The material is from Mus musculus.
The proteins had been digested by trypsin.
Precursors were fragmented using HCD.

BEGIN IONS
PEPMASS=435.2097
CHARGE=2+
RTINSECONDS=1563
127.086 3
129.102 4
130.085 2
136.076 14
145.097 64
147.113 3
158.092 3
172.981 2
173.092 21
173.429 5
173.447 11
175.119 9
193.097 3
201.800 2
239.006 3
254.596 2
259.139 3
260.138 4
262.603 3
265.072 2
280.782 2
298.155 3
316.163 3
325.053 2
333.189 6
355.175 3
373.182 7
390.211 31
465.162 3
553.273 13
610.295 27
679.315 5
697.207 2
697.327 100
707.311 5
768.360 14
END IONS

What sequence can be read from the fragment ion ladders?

With m/z 435.2097 and charge 2+, the precursor has a neutral mass of 868.405 Da.

Stepping through the y ions from the C-terminus, beginning from water plus a proton (19.018):
y1 175.119: +156.101 = R
y3 333.189: +158.070 = possibly A + S, or G + T (order not shown)
y4 390.211: +57.022 = G
y5 553.273: +163.062 = Y
y6 610.295: +57.022 = G
y7 697.327: +87.032 = S
y8 768.360: +71.033 = A
Beyond the last y ion, up to the whole peptide (MH+): 101.05 = T

Putting the steps together: TASGYG<gap 158.070>R. This is not a full sequence.

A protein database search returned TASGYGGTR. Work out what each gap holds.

158.070 = GT (calculated 158.069)
Whole peptide: calculated 868.404 Da, measured 868.405.

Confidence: confident
Fragment assignments: Imm-Y at 136.076, a2 at 145.097, y1-NH3 at 158.092, b2 at 173.092, y1 at 175.119, y2-NH3 at 259.139, y3-NH3 at 316.163, y3 at 333.189, y4-NH3 at 373.182, y4 at 390.211, y5 at 553.273, y6 at 610.295, y7-H2O at 679.315, y7 at 697.327, y8 at 768.360